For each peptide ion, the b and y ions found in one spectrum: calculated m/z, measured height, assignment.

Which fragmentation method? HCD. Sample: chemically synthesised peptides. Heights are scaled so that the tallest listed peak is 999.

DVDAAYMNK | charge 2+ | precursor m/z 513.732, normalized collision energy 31
147.113 329 y1+
215.103 690 b2+
261.156 553 y2+
330.130 435 b3+
392.196 333 y3+
401.167 88 b4+
555.260 334 y4+
626.297 321 y5+
635.267 20 b6+
697.334 362 y6+
766.308 20 b7+
812.361 999 y7+
880.351 39 b8+

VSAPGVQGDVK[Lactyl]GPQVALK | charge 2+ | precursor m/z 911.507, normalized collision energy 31
147.113 336 y1+
187.108 27 b2+
258.145 33 b3+
260.197 175 y2+
331.234 261 y3+
412.219 79 b5+
430.302 85 y4+
506.313 3 y9++
511.287 75 b6+
558.361 11 y5+
632.830 2 b13++
639.346 31 b7+
655.414 108 y6+
656.367 5 y12++
696.367 18 b8+
696.859 16 b14++
705.901 19 y13++
712.435 349 y7+
734.412 13 y14++
782.938 999 y15++
811.394 22 b9+
818.457 175 y16++
910.463 23 b10+
1011.620 76 y9+
1110.579 5 b11+
1126.647 97 y10+
1183.668 411 y11+
1311.727 167 y12+
1410.795 30 y13+
1467.817 21 y14+
1564.869 65 y15+
1635.906 5 y16+
1675.901 7 b17+

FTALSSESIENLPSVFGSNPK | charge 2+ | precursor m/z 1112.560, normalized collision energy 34
147.113 100 y1+
244.166 350 y2+
249.123 151 b2+
320.160 170 b3+
358.208 170 y3+
433.245 55 b4+
445.241 89 y4+
502.262 340 y5+
520.277 40 b5+
649.330 421 y6+
748.399 90 y7+
823.383 35 b8+
835.431 82 y8+
932.484 999 y9+
1045.568 119 y10+
1159.611 105 y11+
1288.653 135 y12+
1401.737 45 y13+
1488.769 58 y14+
1617.812 46 y15+

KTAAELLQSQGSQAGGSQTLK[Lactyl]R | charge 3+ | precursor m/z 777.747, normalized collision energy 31
175.119 337 y1+
230.150 27 b2+
301.187 31 b3+
364.221 11 b7++
372.224 50 b4+
375.235 312 y2+
428.250 88 b8++
488.319 129 y3+
495.272 21 y9++
501.267 77 b5+
559.302 10 y10++
589.367 190 y4+
607.822 71 b12++
614.351 194 b6+
631.328 26 y12++
707.370 58 b14++
717.425 94 y5+
727.435 254 b7+
802.903 20 y15++
804.457 119 y6+
855.493 153 b8+
861.479 243 y7+
918.500 999 y8+
922.461 55 b19++
942.525 88 b9+
989.537 559 y9+
1051.545 6 y20++
1070.584 68 b10+
1117.596 30 y10+
1127.605 56 b11+
1204.628 6 y11+
1214.638 54 b12+
1261.650 104 y12+
1342.696 16 b13+
1389.708 30 y13+
1413.733 5 b14+
1476.740 14 y14+
1527.776 9 b16+

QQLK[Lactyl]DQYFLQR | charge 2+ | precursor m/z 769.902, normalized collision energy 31
175.119 477 y1+
257.124 513 b2+
303.178 370 y2+
370.208 184 b3+
416.262 326 y3+
563.330 331 y4+
570.325 15 b4+
585.301 129 y8++
641.843 33 y9++
726.393 297 y5+
813.410 7 b6+
854.452 439 y6+
969.479 999 y7+
1169.595 475 y8+
1282.679 596 y9+

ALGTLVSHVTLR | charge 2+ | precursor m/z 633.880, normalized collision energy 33
175.119 484 y1+
185.128 250 b2+
242.150 181 b3+
288.203 137 y2+
343.198 174 b4+
356.709 72 y6++
389.251 138 y3+
406.243 80 y7++
456.282 47 b5+
462.785 95 y8++
488.319 135 y4+
513.309 67 y9++
541.819 292 y10++
555.350 15 b6+
598.362 114 y11++
625.378 292 y5+
712.410 999 y6+
779.441 20 b8+
811.478 763 y7+
878.509 15 b9+
924.562 448 y8+
1025.610 119 y9+
1082.632 669 y10+
1092.641 11 b11+
1195.716 14 y11+

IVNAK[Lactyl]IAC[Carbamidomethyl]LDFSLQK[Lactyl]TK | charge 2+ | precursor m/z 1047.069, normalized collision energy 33
147.113 161 y1+
213.160 579 b2+
248.160 235 y2+
327.203 999 b3+
398.240 678 b4+
448.277 800 y3+
576.335 633 y4+
585.813 35 b10++
598.356 687 b5+
689.419 359 y5+
711.440 114 b6+
776.451 541 y6+
782.477 72 b7+
923.520 735 y7+
1038.547 684 y8+
1151.631 456 y9+

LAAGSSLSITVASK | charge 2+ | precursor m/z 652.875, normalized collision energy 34
147.113 273 y1+
185.128 22 b2+
234.145 354 y2+
305.182 316 y3+
453.269 31 y9++
505.298 366 y5+
618.382 100 y6+
705.414 468 y7+
818.498 126 y8+
905.530 999 y9+